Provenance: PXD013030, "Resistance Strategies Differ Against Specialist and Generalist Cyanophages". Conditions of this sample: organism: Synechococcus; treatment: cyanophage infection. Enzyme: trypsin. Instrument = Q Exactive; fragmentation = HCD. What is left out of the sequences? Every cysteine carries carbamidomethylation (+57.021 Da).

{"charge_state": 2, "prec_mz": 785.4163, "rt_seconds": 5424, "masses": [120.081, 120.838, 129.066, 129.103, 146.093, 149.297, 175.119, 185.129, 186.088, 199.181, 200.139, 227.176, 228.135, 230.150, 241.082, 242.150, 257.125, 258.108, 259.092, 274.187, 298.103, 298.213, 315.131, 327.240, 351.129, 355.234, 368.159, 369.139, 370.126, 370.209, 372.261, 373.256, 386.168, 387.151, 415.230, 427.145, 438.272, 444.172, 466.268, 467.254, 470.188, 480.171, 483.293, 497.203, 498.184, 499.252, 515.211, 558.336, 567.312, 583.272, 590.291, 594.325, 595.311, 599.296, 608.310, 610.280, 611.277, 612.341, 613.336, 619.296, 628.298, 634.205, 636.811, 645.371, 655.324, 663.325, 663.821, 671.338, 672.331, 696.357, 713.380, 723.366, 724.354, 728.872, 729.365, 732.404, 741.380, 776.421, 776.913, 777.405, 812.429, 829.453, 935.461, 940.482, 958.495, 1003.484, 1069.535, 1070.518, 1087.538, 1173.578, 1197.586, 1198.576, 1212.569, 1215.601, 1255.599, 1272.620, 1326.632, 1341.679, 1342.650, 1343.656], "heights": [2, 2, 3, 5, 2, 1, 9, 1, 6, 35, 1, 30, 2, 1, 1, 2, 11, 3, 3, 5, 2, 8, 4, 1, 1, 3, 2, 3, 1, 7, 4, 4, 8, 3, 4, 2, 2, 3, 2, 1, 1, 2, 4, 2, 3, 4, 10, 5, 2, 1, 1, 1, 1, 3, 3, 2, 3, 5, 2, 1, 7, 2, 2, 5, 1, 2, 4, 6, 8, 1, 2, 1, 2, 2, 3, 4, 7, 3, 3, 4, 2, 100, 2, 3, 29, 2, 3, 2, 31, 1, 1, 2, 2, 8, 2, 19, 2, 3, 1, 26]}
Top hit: LIAGQEEPSSGQVVR (0.99)
PTMs: none; Molecular formula: C66H112N20O24; Intensity explained: 82%; Backbone bonds with an ion: 13 of 14; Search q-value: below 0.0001; Order not fixed by the main ion series: G11-Q12
Interpreted peaks: y8 at 829.453, a2 at 199.181, y10 at 1087.538, b2 at 227.176, y9 at 958.495, y13 at 1343.656, y12 at 1272.620, int(AGQ) at 257.125, y1 at 175.119, y11 at 1215.601, y13²⁺ at 672.331, b3 at 298.213, int(AGQE) at 386.168, int(IAGQ) at 370.209, y12-NH3²⁺ at 628.298, b7 at 741.380, int(GQ) at 186.088, b6 at 612.341, y2 at 274.187, y6 at 645.371, y5 at 558.336, y13-NH3²⁺ at 663.821, b5 at 483.293, y3 at 373.256, y7 at 732.404, y8²⁺ at 415.230, int(GQE) at 315.131, y11-H2O²⁺ at 599.296, int(GQEE) at 444.172, int(AG) at 129.066, b4 at 355.234, int(EE) at 259.092, int(QEE-H2O) at 369.139, y9-H2O at 940.482, int(QEE) at 387.151, int(QE) at 258.108, b5-NH3 at 466.268, y11-NH3 at 1198.576, int(QV) at 228.135, int(IAG) at 242.150, y10-NH3 at 1070.518, a7 at 713.380, y12-NH3 at 1255.599, y13-H2O²⁺ at 663.325, b7-NH3 at 724.354, y13-NH3 at 1326.632, y8-NH3 at 812.429, y14²⁺ at 728.872, y12²⁺ at 636.811, a4 at 327.240, int(QV-CO) at 200.139, b12 at 1197.586, b6-NH3 at 595.311, int(IA) at 185.129, b7-H2O at 723.366, int(EE-H2O) at 241.082, b6-H2O at 594.325